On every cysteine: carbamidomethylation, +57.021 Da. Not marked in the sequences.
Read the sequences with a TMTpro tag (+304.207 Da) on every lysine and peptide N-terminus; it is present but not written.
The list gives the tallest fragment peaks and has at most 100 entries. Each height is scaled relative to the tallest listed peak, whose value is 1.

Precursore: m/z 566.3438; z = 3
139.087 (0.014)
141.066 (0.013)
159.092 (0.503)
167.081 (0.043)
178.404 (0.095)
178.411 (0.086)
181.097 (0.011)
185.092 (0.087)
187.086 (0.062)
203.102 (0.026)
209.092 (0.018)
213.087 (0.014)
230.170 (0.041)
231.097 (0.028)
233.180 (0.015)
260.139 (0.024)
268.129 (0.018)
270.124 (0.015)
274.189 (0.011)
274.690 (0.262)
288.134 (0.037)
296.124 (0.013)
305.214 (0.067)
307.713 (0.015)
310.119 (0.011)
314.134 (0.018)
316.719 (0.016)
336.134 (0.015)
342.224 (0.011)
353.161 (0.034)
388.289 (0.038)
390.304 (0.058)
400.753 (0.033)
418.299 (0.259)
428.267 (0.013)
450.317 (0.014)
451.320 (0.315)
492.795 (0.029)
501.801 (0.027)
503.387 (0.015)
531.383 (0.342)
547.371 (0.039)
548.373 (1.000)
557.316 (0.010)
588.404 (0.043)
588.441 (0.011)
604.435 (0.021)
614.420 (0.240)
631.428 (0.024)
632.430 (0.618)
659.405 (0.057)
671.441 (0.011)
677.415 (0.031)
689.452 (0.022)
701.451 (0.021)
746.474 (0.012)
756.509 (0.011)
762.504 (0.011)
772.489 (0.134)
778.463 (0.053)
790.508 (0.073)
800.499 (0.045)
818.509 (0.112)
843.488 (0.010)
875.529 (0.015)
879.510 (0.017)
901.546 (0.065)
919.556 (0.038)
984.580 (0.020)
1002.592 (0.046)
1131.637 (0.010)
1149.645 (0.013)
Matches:
- IITWTTEPK, 99%
Precursor error: +2.3 ppm
Matched intensity: 79%
Bonds covered: 8 of 8
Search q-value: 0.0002
Source protein: CLIP-associating protein 1 (CLASP1, Q7Z460)
Position in protein: 1027-1035
Organism: Homo sapiens
Order taken from the database: none
Marked peaks: imm(W) at 159.092 | internal TT-H2O at 185.092 | internal TT at 203.102 | internal TE-H2O at 213.087 | internal TE at 231.097 | internal TW-CO at 260.139 | internal TW-H2O at 270.124 | y_2^2+ at 274.690 | internal TW at 288.134 | intact tag at 305.214 | a_1 at 390.304 | b_1 at 418.299 | y_1 at 451.320 | a_2 at 503.387 | b_2 at 531.383 | y_2 at 548.373 | a_3 at 604.435 | b_3-H2O at 614.420 | b_3 at 632.430 | y_3-H2O at 659.405 | y_3 at 677.415 | y_4 at 778.463 | b_4-H2O at 800.499 | b_4 at 818.509 | y_5 at 879.510 | b_5-H2O at 901.546 | b_5 at 919.556 | b_6-H2O at 1002.592 | b_7-H2O at 1131.637 | b_7 at 1149.645

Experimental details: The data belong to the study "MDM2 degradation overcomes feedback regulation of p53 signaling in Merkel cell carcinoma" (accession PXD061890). Biological source: Homo sapiens. Protease for the digest: trypsin. Fragmentation by HCD; spectra measured on Orbitrap Fusion Lumos.